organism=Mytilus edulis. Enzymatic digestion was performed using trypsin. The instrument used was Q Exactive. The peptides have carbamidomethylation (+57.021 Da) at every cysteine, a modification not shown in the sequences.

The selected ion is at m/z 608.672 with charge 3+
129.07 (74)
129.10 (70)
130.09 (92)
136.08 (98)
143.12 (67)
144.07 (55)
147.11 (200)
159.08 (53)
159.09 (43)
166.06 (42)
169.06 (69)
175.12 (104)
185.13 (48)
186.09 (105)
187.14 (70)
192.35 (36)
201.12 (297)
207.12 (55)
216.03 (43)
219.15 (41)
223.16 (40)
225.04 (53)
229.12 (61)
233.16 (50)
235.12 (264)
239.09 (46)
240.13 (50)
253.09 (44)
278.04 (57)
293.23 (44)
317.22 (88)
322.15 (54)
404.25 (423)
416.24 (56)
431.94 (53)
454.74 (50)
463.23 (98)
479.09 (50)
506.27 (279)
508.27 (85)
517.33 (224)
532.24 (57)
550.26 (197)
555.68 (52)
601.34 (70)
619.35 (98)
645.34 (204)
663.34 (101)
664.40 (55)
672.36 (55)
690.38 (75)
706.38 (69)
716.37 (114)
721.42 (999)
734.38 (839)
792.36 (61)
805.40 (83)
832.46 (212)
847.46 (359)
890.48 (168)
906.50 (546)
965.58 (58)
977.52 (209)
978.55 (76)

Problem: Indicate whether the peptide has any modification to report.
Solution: No modification to report.

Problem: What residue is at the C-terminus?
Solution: That is lysine (K).

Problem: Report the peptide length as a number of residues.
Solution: Number of residues: 18.

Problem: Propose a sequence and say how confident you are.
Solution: DLPHSLALAGQGFLSGIK [near certain]

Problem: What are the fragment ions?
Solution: internal AG 129.07; y1-H2O 129.10; y1-NH3 130.09; y1 147.11; internal LA 185.13; internal GQ 186.09; a2 201.12; internal PH-CO 207.12; b2 229.12; internal PH 235.12; y3 317.22; internal PHS 322.15; y4 404.25; y8-H2O++ 416.24; b4 463.23; internal PHSLA 506.27; y5 517.33; b5-H2O 532.24; b5 550.26; internal PHSLAL 619.35; b6-H2O 645.34; b6 663.34; y6 664.40; a7 706.38; b7-H2O 716.37; y7 721.42; b7 734.38; y8-NH3 832.46; b8 847.46; y9 906.50; y10 977.52